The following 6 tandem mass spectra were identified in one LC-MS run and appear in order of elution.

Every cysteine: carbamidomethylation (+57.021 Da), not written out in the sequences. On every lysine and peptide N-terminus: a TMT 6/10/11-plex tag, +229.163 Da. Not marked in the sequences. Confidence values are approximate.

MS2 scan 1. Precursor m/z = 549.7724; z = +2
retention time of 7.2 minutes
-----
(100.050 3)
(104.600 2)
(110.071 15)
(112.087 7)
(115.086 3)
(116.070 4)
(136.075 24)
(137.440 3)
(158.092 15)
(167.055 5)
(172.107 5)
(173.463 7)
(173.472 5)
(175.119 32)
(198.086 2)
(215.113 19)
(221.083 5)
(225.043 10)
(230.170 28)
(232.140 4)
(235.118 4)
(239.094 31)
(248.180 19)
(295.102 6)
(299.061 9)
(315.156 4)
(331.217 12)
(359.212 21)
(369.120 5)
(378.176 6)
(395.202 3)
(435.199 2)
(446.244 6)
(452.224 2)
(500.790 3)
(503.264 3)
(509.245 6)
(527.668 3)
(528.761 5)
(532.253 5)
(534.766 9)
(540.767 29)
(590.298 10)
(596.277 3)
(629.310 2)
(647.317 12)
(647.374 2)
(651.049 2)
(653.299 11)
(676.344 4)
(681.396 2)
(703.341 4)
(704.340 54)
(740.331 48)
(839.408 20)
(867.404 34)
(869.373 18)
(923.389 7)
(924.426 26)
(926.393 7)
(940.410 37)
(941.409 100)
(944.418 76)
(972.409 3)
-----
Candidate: ESGSGGYGR - high, 99%
Molecular formula: C42[13C]4H72N13[15N]O17
Theoretical neutral mass: 1097.5304 Da
Mass error: -0.2 ppm
Intensity explained: 51%
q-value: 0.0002
Protein match: Uncharacterized protein (CTHT_0035920, G0S727)
Protein's organism: Chaetomium thermophilum
Precursor neutral mass: 1097.530 Da
Residues whose order the peaks leave open: none
Marked peaks: 112.087 R-NH3 immonium | 136.075 Y immonium | 158.092 y_1-NH3 | 175.119 y_1 | 215.113 y_2-NH3 | 230.170 intact tag | 232.140 y_2 | 331.217 a_1 | 359.212 b_1 | 378.176 y_3-NH3 | 395.202 y_3 | 435.199 y_4-NH3 | 446.244 b_2 | 452.224 y_4 | 503.264 b_3 | 509.245 y_5 | 540.767 p-H2O++ | 590.298 b_4 | 596.277 y_6 | 629.310 b_5-H2O | 647.317 b_5 | 653.299 y_7 | 676.344 a_6 | 704.340 b_6 | 740.331 y_8 | 839.408 a_7 | 867.404 b_7 | 924.426 b_8

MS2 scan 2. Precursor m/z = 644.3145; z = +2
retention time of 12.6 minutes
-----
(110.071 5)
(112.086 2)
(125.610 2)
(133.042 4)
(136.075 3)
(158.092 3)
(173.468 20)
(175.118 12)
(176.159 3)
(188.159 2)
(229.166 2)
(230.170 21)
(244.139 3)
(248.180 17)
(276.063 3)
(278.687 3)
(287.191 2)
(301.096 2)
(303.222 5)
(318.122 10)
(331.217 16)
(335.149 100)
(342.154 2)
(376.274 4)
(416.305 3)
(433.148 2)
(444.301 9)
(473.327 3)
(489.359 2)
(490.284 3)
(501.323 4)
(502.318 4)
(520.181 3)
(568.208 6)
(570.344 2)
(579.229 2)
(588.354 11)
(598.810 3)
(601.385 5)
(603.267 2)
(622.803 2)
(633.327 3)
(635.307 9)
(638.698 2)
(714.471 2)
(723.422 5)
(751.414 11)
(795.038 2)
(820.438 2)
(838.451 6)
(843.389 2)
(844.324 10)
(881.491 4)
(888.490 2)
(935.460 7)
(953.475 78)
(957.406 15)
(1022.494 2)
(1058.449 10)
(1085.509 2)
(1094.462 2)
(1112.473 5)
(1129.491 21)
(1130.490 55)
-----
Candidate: TIGSYSDCR - high, 99%
Molecular formula: C50[13C]4H87N14[15N]O19S
Theoretical neutral mass: 1286.6128 Da
Mass error: +1.3 ppm
Intensity explained: 63%
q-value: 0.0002
Protein match: cyclin-dependent kinase (CTHT_0036610, G0S7K2)
Protein's organism: Chaetomium thermophilum
Precursor neutral mass: 1286.614 Da
Residues whose order the peaks leave open: none
Marked peaks: 112.086 R-NH3 immonium | 133.042 C(cam) immonium | 136.075 Y immonium | 158.092 y_1-NH3 | 175.118 y_1 | 230.170 intact tag | 276.063 internal DC | 303.222 a_1 | 318.122 y_2-NH3 | 331.217 b_1 | 335.149 y_2 | 416.305 a_2 | 433.148 y_3-NH3 | 444.301 b_2 | 473.327 a_3 | 501.323 b_3 | 520.181 y_4-NH3 | 570.344 b_4-H2O | 588.354 b_4 | 635.307 p-H2O++ | 723.422 a_5 | 751.414 b_5 | 820.438 b_6-H2O | 838.451 b_6 | 844.324 y_7 | 935.460 b_7-H2O | 953.475 b_7 | 957.406 y_8

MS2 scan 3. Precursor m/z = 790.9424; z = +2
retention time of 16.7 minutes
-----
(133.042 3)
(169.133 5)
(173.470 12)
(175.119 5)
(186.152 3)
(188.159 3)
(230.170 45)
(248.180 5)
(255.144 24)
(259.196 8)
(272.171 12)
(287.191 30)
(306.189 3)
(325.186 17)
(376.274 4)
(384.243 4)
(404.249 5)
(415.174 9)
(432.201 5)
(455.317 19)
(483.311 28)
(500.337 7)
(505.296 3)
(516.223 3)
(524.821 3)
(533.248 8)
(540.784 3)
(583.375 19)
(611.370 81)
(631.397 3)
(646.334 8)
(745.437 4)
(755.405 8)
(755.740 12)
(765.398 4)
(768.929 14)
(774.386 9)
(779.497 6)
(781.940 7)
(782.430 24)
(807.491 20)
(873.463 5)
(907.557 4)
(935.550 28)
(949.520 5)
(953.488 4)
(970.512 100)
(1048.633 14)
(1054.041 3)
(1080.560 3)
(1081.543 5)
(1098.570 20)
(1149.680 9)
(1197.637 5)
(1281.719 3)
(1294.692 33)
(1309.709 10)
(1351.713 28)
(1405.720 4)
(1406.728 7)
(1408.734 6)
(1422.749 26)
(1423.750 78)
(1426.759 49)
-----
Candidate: GPVQPVQITCPR - high, 99%
Molecular formula: C66[13C]4H118N19[15N]O19S
Theoretical neutral mass: 1579.8707 Da
Mass error: -0.3 ppm
Intensity explained: 68%
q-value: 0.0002
Protein match: DUF1996 domain-containing protein (CTHT_0027450, G0S751)
Protein's organism: Chaetomium thermophilum
Precursor neutral mass: 1579.870 Da
Residues whose order the peaks leave open: none
Marked peaks: 133.042 C(cam) immonium | 175.119 y_1 | 230.170 intact tag | 255.144 y_2-NH3 | 259.196 a_1 | 272.171 y_2 | 287.191 b_1 | 325.186 internal PVQ | 384.243 b_2 | 415.174 y_3-NH3 | 432.201 y_3 | 455.317 a_3 | 483.311 b_3 | 516.223 y_4-NH3 | 533.248 y_4 | 540.784 y_9-H2O++ | 583.375 a_4 | 611.370 b_4 | 646.334 y_5 | 774.386 y_6 | 779.497 a_6 | 781.940 p-H2O++ | 782.430 p-NH3++ | 807.491 b_6 | 873.463 y_7 | 907.557 a_7 | 935.550 b_7 | 953.488 y_8-NH3 | 970.512 y_8 | 1048.633 b_8 | 1080.560 y_9-H2O | 1081.543 y_9-NH3 | 1098.570 y_9 | 1149.680 b_9 | 1197.637 y_10 | 1281.719 a_10 | 1294.692 y_11 | 1309.709 b_10

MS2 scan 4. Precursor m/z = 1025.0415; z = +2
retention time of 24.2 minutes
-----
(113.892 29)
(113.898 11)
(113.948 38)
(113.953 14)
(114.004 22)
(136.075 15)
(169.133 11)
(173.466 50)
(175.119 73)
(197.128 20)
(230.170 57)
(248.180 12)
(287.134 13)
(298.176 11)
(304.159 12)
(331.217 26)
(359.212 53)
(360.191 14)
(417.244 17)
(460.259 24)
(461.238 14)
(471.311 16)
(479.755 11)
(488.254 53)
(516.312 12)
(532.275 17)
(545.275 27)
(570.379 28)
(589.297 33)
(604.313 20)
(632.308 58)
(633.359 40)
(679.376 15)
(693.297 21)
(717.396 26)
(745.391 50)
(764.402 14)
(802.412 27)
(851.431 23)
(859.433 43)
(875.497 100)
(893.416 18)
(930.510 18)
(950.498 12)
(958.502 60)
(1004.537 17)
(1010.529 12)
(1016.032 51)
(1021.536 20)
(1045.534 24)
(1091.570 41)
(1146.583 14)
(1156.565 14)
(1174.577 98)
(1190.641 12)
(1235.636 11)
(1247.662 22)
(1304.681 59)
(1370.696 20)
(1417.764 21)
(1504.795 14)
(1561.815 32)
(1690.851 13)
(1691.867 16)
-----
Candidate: EEGSLGGVSEPVYVIER - high, 99%
Molecular formula: C87[13C]4H146N21[15N]O31
Theoretical neutral mass: 2048.0629 Da
Mass error: +2.7 ppm
Intensity explained: 73%
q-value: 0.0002
Protein match: Ribosome biogenesis protein YTM1 (YTM1, G0SFB5)
Protein's organism: Chaetomium thermophilum
Precursor neutral mass: 2048.068 Da
Residues whose order the peaks leave open: P11-V12
Marked peaks: 136.075 Y immonium | 169.133 internal PV-CO | 175.119 y_1 | 197.128 internal PV | 230.170 intact tag | 287.134 y_2-NH3 | 304.159 y_2 | 331.217 a_1 | 359.212 b_1 | 360.191 internal PVY | 417.244 y_3 | 460.259 a_2 | 488.254 b_2 | 516.312 y_4 | 545.275 b_3 | 604.313 a_4 | 632.308 b_4 | 679.376 y_5 | 717.396 a_5 | 745.391 b_5 | 802.412 b_6 | 859.433 b_7 | 875.497 y_7 | 930.510 a_8 | 958.502 b_8 | 1004.537 y_8 | 1016.032 p-H2O++ | 1045.534 b_9 | 1091.570 y_9 | 1146.583 a_10 | 1156.565 b_10-H2O | 1174.577 b_10 | 1190.641 y_10 | 1247.662 y_11 | 1304.681 y_12 | 1370.696 b_12 | 1417.764 y_13 | 1504.795 y_14 | 1561.815 y_15 | 1690.851 y_16 | 1691.867 y_16 isotope

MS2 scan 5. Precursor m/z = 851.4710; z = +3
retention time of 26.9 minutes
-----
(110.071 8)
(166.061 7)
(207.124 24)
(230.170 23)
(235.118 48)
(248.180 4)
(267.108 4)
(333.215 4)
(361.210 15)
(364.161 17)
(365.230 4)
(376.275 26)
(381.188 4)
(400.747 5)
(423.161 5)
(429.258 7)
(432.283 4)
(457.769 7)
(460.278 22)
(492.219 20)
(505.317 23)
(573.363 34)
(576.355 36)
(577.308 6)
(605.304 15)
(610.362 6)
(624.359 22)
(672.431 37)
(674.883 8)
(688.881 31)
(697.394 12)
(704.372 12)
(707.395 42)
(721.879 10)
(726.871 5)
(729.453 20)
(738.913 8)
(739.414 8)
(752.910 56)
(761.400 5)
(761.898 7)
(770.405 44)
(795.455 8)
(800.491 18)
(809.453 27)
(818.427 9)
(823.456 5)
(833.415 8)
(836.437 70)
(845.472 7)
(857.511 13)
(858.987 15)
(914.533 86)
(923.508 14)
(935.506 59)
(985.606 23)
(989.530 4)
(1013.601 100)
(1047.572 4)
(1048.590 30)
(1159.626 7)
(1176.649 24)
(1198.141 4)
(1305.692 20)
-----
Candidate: MVLVGAGGVPHEQLVEMAEK - high, 99%
Molecular formula: C107[13C]8H192N26[15N]2O32S2
Theoretical neutral mass: 2551.3908 Da
Mass error: +0.1 ppm
Intensity explained: 90%
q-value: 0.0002
Protein match: mitochondrial processing peptidase (CTHT_0055060, G0SBW8)
Protein's organism: Chaetomium thermophilum
Precursor neutral mass: 2551.391 Da
Residues whose order the peaks leave open: none
Marked peaks: 110.071 H immonium | 207.124 internal PH-CO | 230.170 intact tag | 235.118 internal PH | 267.108 internal HE | 333.215 a_1 | 361.210 b_1 | 364.161 internal PHE | 376.275 y_1 | 432.283 a_2 | 460.278 b_2 | 492.219 internal PHEQ | 505.317 y_2 | 573.363 b_3 | 576.355 y_3 | 605.304 internal PHEQL | 624.359 b_11++ | 672.431 b_4 | 688.881 b_12++ | 704.372 internal PHEQLV | 707.395 y_4 | 721.879 y_10++ | 729.453 b_5 | 752.910 b_13++ | 761.400 y_11-H2O++ | 761.898 y_11-NH3++ | 770.405 y_11++ | 800.491 b_6 | 809.453 b_14++ | 818.427 y_5-H2O | 836.437 y_5 | 845.472 p-H2O+++ | 857.511 b_7 | 858.987 b_15++ | 914.533 b_8 | 923.508 b_16++ | 935.506 y_6 | 985.606 a_9 | 1013.601 b_9 | 1048.590 y_7 | 1159.626 y_8-NH3 | 1176.649 y_8 | 1305.692 y_9

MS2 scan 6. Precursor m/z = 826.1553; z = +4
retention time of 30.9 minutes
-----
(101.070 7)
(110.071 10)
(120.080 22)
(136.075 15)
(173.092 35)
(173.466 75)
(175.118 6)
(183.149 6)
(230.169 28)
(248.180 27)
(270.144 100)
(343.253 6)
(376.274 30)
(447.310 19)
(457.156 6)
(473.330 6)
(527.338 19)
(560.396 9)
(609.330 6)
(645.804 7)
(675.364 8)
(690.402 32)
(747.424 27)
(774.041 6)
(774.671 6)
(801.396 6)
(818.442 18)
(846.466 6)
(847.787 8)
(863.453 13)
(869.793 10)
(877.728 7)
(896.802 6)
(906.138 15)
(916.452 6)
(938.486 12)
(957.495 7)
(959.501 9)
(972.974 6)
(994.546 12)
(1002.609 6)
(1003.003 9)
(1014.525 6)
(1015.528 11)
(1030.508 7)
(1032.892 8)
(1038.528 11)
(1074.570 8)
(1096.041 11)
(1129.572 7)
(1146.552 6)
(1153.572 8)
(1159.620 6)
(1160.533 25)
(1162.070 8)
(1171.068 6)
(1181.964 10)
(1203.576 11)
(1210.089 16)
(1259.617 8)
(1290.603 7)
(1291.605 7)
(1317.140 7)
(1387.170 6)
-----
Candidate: SPLYGPDEDSPMKEADEVVDASQLPPG - high, 99%
Molecular formula: C138[13C]8H227N31[15N]2O51S
Theoretical neutral mass: 3300.6113 Da
Mass error: -5.8 ppm
Intensity explained: 44%
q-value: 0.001
Protein match: Acetolactate synthase small subunit-like protein (CTHT_0008710, G0S046)
Protein's organism: Chaetomium thermophilum
Precursor neutral mass: 3300.592 Da
Residues whose order the peaks leave open: S1-L3, P6-D7, E8-D9, P11-K13, E17-V18, A21-L24, P26-G27
Marked peaks: 101.070 Q immonium | 136.075 Y immonium | 173.092 y_2 | 230.169 intact tag | 270.144 y_3 | 457.156 internal PDED | 527.338 b_3 | 690.402 b_4 | 747.424 b_5 | 938.486 b_13++ | 959.501 b_7 | 1003.003 b_14++ | 1038.528 b_15++ | 1096.041 b_16++ | 1203.576 b_9 | 1210.089 b_18++ | 1259.617 b_19++ | 1290.603 b_10 | 1291.605 b_10 isotope | 1317.140 b_20++ | 1387.170 b_22-H2O++

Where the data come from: The material is from Thermochaetoides thermophila. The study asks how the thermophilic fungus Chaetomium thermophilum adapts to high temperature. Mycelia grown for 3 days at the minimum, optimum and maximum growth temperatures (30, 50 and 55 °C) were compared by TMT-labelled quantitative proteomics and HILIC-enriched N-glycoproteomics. Recorded for this sample: strain: CGMCC 3.17990; material: mycelium; medium: CCM medium; time: 3 days growth; temperature: 30, 50 and 55 °C mixed in one TMT set; fraction: 3. The digest was prepared with trypsin. Instrument used: Q Exactive Plus. Fragmentation used: HCD.